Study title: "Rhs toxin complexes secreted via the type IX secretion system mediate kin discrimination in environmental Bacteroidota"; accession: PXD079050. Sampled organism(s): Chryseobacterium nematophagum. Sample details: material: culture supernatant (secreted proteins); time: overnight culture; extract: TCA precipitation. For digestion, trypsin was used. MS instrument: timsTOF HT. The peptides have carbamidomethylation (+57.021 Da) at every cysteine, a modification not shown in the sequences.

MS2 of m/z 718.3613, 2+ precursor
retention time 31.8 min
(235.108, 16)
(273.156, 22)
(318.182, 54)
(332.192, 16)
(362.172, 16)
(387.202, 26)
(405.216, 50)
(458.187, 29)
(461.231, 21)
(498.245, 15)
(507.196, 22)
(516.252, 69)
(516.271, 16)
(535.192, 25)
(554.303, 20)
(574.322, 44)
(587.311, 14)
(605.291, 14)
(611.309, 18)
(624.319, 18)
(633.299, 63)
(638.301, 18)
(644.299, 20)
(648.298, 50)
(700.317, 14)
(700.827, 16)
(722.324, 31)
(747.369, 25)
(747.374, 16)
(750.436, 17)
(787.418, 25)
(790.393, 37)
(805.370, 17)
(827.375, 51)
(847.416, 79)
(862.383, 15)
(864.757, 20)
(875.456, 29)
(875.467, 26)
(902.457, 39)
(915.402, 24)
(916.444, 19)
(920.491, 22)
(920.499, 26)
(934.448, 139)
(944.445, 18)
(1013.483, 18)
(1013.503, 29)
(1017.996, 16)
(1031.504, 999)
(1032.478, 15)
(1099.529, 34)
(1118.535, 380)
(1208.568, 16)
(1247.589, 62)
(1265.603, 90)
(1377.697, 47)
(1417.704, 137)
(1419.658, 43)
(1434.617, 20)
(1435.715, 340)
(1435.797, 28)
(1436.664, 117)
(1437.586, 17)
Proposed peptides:
#1 AVFSPSGTDIEQGK | 99%
PTMs: none
Monoisotopic mass: 1434.6991 Da
Matched intensity: 68%
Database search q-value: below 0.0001
Neutral mass: 1434.708 Da
Fragment assignments: 235.108 is int FS; 318.182 is b3+; 332.192 is y3+; 387.202 is b4-H2O+; 405.216 is b4+; 458.187 is int PSGTD; 461.231 is y4+; 516.252 is y10++; 574.322 is y5+; 633.299 is y12++; 747.369 is b8+; 790.393 is y7+; 847.416 is y8+; 862.383 is b9+; 916.444 is y9-H2O+; 934.448 is y9+; 1013.483 is y10-H2O+; 1031.504 is y10+; 1118.535 is y11+; 1247.589 is y12-H2O+; 1265.603 is y12+; 1435.715 is precursor+